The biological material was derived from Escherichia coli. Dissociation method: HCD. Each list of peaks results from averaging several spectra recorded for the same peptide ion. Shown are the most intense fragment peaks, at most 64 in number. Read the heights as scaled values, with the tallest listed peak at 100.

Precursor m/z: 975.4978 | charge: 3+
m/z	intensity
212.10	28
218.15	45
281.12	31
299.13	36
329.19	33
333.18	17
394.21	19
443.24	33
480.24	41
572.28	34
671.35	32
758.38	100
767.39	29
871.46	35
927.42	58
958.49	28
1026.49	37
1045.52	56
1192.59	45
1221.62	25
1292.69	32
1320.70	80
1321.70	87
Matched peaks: 758.38 y7; 1321.70 b11 13C; 1320.70 b11; 1045.52 y10; 1192.59 y11; 871.46 y8; 572.28 y5; 329.19 y3; 443.24 y4; 671.35 y6; 1292.69 a11; 958.49 y9; 212.10 internal NP; 1221.62 b10
Plausible peptides: {"ITTFDNRPLYVPN[Deamidated]SLFSSISVENPGR": "strong, 85%", "something else": "very weak, 15%"}
Matched intensity: 68% | Bond coverage: 11 of 25 | Taxon: Escherichia coli | Residues whose order the peaks leave open: I1-Y10, P12-L15, P24-R26